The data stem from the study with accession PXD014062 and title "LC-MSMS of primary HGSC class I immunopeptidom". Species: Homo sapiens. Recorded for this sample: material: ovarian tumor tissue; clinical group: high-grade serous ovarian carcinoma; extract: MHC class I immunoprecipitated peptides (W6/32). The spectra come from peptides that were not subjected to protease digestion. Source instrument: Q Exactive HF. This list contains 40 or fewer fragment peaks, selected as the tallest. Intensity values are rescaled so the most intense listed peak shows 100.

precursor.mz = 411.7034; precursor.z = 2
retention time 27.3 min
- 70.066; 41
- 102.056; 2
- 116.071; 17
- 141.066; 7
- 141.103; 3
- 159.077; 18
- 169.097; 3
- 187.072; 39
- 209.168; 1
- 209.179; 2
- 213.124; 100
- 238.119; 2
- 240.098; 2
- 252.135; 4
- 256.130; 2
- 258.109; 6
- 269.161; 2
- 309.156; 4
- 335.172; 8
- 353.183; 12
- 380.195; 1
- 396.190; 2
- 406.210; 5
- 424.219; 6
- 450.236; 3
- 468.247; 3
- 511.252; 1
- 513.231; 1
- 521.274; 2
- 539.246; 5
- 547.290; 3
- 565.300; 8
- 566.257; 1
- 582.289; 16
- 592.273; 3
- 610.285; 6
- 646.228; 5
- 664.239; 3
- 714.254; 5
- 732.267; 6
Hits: {"DAAPPSAPP": "highly likely", "GEAPPGTPP": "less likely"}
Formula: C36H55N9O13
Calculated mass: 821.3919 Da
Matched intensity: 81%
Observed mass: 821.392 Da
Residues the ladder does not order: D1-A2, P5-S6
Matched peaks (best match):
m/z 116.07: y1
m/z 213.12: y2
m/z 468.25: y5
m/z 565.30: y6
m/z 187.07: b2
m/z 258.11: b3
m/z 539.25: b6
m/z 610.29: b7
m/z 353.18: y4-H2O
m/z 450.24: y5-H2O
m/z 547.29: y6-H2O
m/z 240.10: b3-H2O
m/z 592.27: b7-H2O
m/z 159.08: a2
m/z 511.25: a6
m/z 582.29: a7
m/z 141.10: int(AP-CO)
m/z 169.10: int(AP)
m/z 238.12: int(PSA-H2O)
m/z 256.13: int(PSA)
m/z 70.07: immonium P